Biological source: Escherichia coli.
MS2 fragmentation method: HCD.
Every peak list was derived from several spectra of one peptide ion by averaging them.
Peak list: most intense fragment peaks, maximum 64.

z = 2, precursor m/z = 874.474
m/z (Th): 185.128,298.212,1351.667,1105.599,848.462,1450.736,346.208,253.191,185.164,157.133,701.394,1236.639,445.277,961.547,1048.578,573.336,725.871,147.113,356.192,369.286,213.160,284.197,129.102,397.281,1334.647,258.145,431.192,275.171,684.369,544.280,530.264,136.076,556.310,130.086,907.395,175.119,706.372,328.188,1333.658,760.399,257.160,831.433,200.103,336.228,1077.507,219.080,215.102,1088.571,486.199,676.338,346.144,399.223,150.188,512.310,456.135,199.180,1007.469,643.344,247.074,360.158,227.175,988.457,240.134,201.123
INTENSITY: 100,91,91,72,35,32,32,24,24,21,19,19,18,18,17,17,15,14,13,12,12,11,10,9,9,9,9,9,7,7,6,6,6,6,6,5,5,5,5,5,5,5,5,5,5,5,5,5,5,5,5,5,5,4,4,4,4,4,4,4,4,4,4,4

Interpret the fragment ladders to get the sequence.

Neutral precursor mass: 1746.933 Da, from m/z 874.474 at charge 2+.

The y-ion series, read from the C-terminus, with a start of 19.018 (water plus a proton):
y1 147.113: +128.095 = K
y2 275.171: +128.058 = Q
y3 346.208: +71.037 = A
y4 445.277: +99.069 = V
y5 573.336: +128.059 = Q
y6 701.394: +128.058 = Q
y7 848.462: +147.068 = F
y8 961.547: +113.085 = L/I
y9 1048.578: +87.031 = S
y10 1105.599: +57.021 = G
y11 1236.639: +131.040 = M
y12 1351.667: +115.028 = perhaps D
y13 1450.736: +99.069 = V
MH+ minus the last y ion: 297.20 = residues left unassigned

Start at 1.007 (a proton) and follow the b series from the N-terminus:
b2 185.128: +184.121 = possibly A + L/I
b3 298.212: +113.084 = L/I
b4 397.281: +99.069 = V
b5 512.310: +115.029 = perhaps D
b6 643.344: +131.034 = M

Putting the steps together: {184.121}LV{115.029}MGSLFQQVAQK. This is not a full sequence. L stands for leucine or isoleucine, which have the same mass.

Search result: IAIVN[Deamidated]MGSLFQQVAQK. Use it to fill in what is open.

184.121 Da is IA, whose residues add up to 184.121.
115.029 Da is N[Deamidated], whose residues add up to 115.027.
Whole peptide: calculated 1746.934 Da, measured 1746.933.

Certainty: 99%
Annotated peaks: 147.113 [y1] | 275.171 [y2] | 346.208 [y3] | 445.277 [y4] | 573.336 [y5] | 701.394 [y6] | 848.462 [y7] | 961.547 [y8] | 1048.578 [y9] | 1105.599 [y10] | 1236.639 [y11] | 1351.667 [y12] | 676.338 [y12++] | 1450.736 [y13] | 725.871 [y13++] | 185.128 [b2] | 298.212 [b3] | 397.281 [b4] | 512.310 [b5] | 643.344 [b6] | 129.102 [y1-H2O] | 130.086 [y1-NH3] | 257.160 [y2-H2O] | 258.145 [y2-NH3] | 556.310 [y5-NH3] | 684.369 [y6-NH3] | 831.433 [y7-NH3] | 1088.571 [y10-NH3] | 1333.658 [y12-H2O] | 1334.647 [y12-NH3] | 157.133 [a2] | 369.286 [a4] | 185.164 [int IV-CO] | 200.103 [int AQ] | 201.123 [int SL] | 213.160 [int IV] | 215.102 [int VN[Deamidated]] | 219.080 [int N[Deamidated]M-CO] | 247.074 [int N[Deamidated]M] | 284.197 [int AIV] | 328.188 [int IVN[Deamidated]] | 346.144 [int VN[Deamidated]M] | 356.192 [int QQV] | 399.223 [int AIVN[Deamidated]]